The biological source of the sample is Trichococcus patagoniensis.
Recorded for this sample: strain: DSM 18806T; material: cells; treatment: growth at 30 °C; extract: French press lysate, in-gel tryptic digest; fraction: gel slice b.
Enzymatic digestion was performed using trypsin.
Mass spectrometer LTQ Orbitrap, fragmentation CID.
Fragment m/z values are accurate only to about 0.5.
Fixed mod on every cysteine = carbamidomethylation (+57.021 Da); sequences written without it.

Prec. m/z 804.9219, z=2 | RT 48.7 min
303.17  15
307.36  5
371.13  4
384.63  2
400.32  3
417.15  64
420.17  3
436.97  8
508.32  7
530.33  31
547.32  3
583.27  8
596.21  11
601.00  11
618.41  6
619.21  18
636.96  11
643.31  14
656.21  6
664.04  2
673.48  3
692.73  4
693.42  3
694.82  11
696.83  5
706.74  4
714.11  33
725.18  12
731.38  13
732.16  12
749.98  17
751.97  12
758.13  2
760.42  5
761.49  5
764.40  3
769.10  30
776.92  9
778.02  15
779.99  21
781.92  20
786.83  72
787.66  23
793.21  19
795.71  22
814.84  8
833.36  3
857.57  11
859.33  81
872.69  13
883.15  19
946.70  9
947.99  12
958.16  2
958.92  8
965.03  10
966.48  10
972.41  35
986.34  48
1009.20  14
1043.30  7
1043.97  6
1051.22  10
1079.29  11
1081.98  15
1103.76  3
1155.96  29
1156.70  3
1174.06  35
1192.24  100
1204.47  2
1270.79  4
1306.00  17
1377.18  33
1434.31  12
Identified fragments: 303.17 = y3 +AGR, 417.15 = y4 +N, 530.33 = y5 +L, 643.31 = y6 +L, 758.13 = y7 +D, 859.33 = y8 +T, 972.41 = y9 +I, 1204.47 = y11 +TM, 636.96 = b6, 966.48 = b9 +ITD, 1079.29 = b10 +L, 1192.24 = b11 +L, 619.21 = b6-H2O, 833.36 = b8-H2O, 795.71 = prec-H2O++
ID: TTTTTMITDLLNAGR
Chance of being right: 0.99
Elemental formula: C66H117N19O25S
Mass error: +6.4 ppm
Matched intensity: 36%
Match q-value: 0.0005
Taxon: Trichococcus patagoniensis
Observed mass: 1607.829 Da
Residues the ladder does not order: T5-M6, A13-R15